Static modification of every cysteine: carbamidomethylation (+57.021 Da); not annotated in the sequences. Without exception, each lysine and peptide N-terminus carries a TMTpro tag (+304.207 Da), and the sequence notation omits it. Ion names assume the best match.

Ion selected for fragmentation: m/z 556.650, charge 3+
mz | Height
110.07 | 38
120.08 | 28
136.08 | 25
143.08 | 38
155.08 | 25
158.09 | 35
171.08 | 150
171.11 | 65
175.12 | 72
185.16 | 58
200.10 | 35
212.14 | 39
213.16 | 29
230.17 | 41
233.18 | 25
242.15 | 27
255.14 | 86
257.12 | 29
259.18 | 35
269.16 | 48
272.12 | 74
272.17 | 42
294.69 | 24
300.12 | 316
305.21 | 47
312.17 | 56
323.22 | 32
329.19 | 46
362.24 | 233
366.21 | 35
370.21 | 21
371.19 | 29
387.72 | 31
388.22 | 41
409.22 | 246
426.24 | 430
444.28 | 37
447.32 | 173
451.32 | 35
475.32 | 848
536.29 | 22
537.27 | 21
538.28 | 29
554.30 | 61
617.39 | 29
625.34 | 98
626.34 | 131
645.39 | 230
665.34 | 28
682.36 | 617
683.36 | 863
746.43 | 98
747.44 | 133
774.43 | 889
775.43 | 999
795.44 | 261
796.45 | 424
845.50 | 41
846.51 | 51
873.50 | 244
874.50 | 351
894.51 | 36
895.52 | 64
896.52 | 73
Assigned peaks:
ion	m/z
y1 +R	175.12
y2 +P	272.17
y3 +G	329.19
y4 +P	426.24
y5 +Q	554.30
y6 +A	625.34
y7 +G	682.36
y8 +L	795.44
y9 +V	894.51
b1 +G	362.24
b2 +L	475.32
b4 +P[Oxidation]G	645.39
b5 +E	774.43
b6 +V	873.50
y1-NH3	158.09
y2-NH3	255.14
y3-NH3	312.17
y4-NH3	409.22
y5-NH3	537.27
y7-NH3	665.34
a2	447.32
a4	617.39
a5	746.43
a6	845.50
internal P[Oxidation]G-CO	143.08
internal PG	155.08
internal P[Oxidation]G	171.08
internal LG	171.11
internal VL-CO	185.16
internal AQ	200.10
internal VL	213.16
internal LGA	242.15
internal GAQ	257.12
internal P[Oxidation]GE	300.12
internal LGAQ	370.21
cleaved tag	305.21
Sequence: GLP[Oxidation]GEVLGAQPGPR
Certainty: 0.75

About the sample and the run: Species of origin: Homo sapiens. The digesting enzyme was trypsin. Acquisition: HCD on Orbitrap Exploris 480.